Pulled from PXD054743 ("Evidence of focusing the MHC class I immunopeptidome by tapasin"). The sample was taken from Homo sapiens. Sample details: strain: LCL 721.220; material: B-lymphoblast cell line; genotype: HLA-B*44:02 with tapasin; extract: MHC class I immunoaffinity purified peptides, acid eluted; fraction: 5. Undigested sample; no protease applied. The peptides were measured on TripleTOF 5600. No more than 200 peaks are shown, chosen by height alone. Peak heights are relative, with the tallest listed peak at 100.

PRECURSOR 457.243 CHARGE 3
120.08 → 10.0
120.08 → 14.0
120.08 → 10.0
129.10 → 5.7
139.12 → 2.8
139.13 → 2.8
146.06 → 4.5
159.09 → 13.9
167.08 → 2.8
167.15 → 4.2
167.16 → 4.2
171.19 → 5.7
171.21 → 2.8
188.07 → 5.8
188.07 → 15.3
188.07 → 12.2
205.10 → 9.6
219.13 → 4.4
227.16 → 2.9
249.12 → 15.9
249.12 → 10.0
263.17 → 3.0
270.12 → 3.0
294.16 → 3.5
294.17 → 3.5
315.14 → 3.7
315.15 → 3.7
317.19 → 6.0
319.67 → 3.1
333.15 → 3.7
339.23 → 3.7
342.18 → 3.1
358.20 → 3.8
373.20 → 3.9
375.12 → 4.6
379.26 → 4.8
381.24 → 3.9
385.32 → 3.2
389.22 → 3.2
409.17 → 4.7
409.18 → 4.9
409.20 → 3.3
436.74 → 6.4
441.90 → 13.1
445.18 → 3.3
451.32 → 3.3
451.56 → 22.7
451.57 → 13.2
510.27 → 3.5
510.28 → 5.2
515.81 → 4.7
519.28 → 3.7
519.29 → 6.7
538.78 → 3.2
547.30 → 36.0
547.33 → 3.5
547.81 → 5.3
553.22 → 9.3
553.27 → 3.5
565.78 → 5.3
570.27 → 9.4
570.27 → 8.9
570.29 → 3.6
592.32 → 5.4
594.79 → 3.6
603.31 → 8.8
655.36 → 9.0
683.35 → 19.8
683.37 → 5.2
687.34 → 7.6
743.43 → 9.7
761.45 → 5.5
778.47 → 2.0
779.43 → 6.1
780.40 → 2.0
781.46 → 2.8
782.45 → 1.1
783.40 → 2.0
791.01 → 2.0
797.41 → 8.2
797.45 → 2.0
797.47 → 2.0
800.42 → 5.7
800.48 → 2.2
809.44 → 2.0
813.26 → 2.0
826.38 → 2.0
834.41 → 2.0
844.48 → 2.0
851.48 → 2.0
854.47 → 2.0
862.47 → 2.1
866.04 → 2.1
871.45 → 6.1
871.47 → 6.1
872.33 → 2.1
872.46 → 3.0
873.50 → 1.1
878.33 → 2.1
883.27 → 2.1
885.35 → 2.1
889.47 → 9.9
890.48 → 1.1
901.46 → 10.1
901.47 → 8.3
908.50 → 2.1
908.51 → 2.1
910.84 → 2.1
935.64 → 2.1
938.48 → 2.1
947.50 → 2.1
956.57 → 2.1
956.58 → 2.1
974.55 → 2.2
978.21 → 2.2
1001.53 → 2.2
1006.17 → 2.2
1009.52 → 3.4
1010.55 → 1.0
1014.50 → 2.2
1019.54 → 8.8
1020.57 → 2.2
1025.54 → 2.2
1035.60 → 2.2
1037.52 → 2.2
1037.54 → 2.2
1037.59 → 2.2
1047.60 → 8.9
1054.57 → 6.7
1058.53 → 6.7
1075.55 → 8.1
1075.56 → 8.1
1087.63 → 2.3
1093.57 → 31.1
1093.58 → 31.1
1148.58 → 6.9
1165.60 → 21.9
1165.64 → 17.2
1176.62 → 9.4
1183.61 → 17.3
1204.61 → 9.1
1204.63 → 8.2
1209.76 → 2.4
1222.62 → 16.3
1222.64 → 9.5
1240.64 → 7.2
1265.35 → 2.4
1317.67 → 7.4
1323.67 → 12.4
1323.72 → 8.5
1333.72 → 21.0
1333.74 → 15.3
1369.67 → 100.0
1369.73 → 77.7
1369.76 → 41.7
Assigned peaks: 205.10 y1 +W, 333.15 y2 +Q, 687.34 y5 +PKE, 800.42 y6 +I, 1093.58 y8 +HR, 547.30 y8 2+, 1222.64 y9 +E, 570.27 b4, 683.37 b5 +I, 342.18 b5 2+, 780.40 b6 +P, 908.50 b7 +K, 1037.54 b8 +E, 519.28 b8 2+, 1165.60 b9 +Q, 315.14 y2-H2O, 445.18 y3-NH3, 783.40 y6-NH3, 1075.56 y8-H2O, 538.78 y8-NH3 2+, 1204.63 y9-H2O, 603.31 y9-NH3 2+, 890.48 b7-H2O, 1019.54 b8-H2O, 510.28 b8-H2O 2+, 1148.58 b9-NH3, 249.12 a2, 655.36 a5, 451.57 parent-NH3 3+, 120.08 immonium F, 159.09 immonium W
Peptide: FEHRIPKEQW (99%)
Elemental formula: C64H92N18O16
Theoretical neutral mass: 1368.6939 Da
Intensity explained: 23%
Bond coverage: 8 of 9
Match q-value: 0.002
Neutral mass: 1368.707 Da